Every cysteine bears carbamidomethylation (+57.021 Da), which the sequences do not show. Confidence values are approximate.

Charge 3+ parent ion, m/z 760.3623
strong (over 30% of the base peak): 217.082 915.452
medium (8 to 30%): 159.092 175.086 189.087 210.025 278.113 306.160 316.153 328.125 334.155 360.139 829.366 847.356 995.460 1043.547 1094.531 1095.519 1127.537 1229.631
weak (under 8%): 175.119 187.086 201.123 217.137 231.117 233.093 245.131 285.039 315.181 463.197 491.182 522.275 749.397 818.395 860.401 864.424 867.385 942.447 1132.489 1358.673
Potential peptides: {"SEVMLMTEEWKPGEELQSR": "99%"}
Modified residues: none | Monoisotopic mass: 2278.0610 Da | Share of listed intensity explained: 55% | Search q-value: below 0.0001 | Stretches of unproven order: S1-E2, M4-L5, M6-E8, G13-S18
Peak labels:
175.12: y1
818.40: y7
915.45: y8
1043.55: y9
522.28: y9 2+
1229.63: y10
1358.67: y11
860.40: y14 2+
217.08: b2
316.15: b3
189.09: a2
217.14: internal ML-CO
231.12: internal VM
245.13: internal ML
315.18: internal WK
360.14: internal TEE
491.18: internal MTEE
159.09: immonium W

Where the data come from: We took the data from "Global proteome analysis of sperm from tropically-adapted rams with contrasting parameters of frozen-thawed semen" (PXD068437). The material is from Ovis aries. The sample was digested using trypsin. Data acquired on Q Exactive Plus.